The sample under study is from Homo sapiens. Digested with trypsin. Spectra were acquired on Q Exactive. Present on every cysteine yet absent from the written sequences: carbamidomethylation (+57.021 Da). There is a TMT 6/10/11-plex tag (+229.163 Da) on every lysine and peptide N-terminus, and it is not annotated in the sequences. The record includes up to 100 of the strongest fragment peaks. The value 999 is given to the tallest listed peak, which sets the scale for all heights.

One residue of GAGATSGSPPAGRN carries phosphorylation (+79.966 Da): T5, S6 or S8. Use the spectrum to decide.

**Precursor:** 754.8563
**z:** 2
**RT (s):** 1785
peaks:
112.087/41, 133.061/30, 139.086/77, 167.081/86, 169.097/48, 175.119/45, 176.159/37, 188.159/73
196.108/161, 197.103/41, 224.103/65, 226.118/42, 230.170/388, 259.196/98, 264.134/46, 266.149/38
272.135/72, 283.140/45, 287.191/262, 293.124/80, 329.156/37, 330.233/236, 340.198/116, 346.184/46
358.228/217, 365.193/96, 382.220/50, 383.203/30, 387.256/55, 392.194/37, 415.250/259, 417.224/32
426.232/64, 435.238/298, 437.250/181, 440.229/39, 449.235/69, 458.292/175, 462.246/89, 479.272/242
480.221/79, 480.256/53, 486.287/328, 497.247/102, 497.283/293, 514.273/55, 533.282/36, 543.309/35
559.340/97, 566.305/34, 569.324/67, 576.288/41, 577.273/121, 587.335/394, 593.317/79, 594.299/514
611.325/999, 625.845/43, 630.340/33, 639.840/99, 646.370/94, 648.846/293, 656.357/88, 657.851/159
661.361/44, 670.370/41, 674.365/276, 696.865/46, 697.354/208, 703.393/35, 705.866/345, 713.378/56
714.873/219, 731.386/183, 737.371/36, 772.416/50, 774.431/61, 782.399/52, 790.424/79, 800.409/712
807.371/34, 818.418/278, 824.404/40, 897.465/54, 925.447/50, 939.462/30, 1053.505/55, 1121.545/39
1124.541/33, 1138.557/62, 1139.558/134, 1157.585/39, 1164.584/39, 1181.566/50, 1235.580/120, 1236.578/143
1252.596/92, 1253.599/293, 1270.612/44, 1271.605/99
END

A modification at S8 accounts for b6 at 674.365 and b7 at 731.386, whereas one at S6 does not. The ions b5 at 587.335, b6 at 674.365 and b7 at 731.386 fit S8 and not T5. The peptide is GAGATSGS[+79.9663]PPAGRN, with the modification on S8.

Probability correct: 99%
Fragment annotation: 133.06 is y1 +N; 346.18 is y3 +GR; 417.22 is y4 +A; 514.27 is y5 +P; 611.33 is y6 +P; 287.19 is b1 +G; 358.23 is b2 +A; 415.25 is b3 +G; 486.29 is b4 +A; 587.34 is b5 +T; 674.37 is b6 +S; 731.39 is b7 +G; 272.14 is y2-NH3; 329.16 is y3-NH3; 497.25 is y5-NH3; 594.30 is y6-NH3; 737.37 is y8-H3PO4; 824.40 is y9-H3PO4; 925.45 is y10-H3PO4; 1053.51 is y12-H3PO4; 1124.54 is y13-H3PO4; 569.32 is b5-H2O; 656.36 is b6-H2O; 713.38 is b7-H2O; 800.41 is b8-H3PO4; 897.47 is b9-H3PO4; 639.84 is b13-H3PO4^2+; 259.20 is a1; 330.23 is a2; 387.26 is a3; 458.29 is a4; 559.34 is a5; 646.37 is a6; 703.39 is a7; 705.87 is precursor-H3PO4^2+; 169.10 is int PA; 226.12 is int PAG; 266.15 is int PPA; 382.22 is int PAGR; 479.27 is int PPAGR; 112.09 is immonium R-NH3; 230.17 is intact tag